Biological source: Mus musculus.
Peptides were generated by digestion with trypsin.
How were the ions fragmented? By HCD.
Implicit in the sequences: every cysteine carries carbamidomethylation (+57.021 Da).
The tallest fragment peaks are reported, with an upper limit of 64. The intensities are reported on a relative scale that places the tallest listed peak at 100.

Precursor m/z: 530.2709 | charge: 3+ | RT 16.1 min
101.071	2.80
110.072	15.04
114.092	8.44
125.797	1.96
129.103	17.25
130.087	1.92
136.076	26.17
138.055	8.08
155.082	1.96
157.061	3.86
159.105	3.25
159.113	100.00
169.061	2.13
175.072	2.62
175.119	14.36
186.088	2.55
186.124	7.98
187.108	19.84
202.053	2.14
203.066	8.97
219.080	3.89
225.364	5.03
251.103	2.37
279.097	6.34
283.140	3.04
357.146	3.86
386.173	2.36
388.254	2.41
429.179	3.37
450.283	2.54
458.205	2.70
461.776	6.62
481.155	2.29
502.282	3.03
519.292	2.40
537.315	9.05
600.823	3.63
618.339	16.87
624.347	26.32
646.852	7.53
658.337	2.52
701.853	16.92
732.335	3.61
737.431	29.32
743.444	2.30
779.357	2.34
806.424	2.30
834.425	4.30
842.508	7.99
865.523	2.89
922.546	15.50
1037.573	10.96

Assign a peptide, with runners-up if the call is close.
SVSDYDGKLSSFKR
How sure: high

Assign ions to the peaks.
[(175.119, "y1"), (450.283, "y3"), (537.315, "y4"), (624.347, "y5"), (737.431, "y6"), (865.523, "y7"), (922.546, "y8"), (461.776, "y8++"), (1037.573, "y9"), (519.292, "y9++"), (600.823, "y10++"), (658.337, "y11++"), (701.853, "y12++"), (187.108, "b2"), (159.113, "a2"), (157.061, "int. SS-H2O"), (175.072, "int. SS"), (186.124, "int. GK"), (203.066, "int. SD"), (251.103, "int. DY-CO"), (279.097, "int. DY"), (481.155, "int. SDYD"), (136.076, "Y immonium")]

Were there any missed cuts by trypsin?
Yes, 2; the enzyme did not cut after K8 and K13.

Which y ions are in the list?
y1, y3, y4, y5, y6, y7, y8, y9, y10, y11 and y12.

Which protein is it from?
Protein disulfide-isomerase (P4hb, P09103), residues 266 to 279.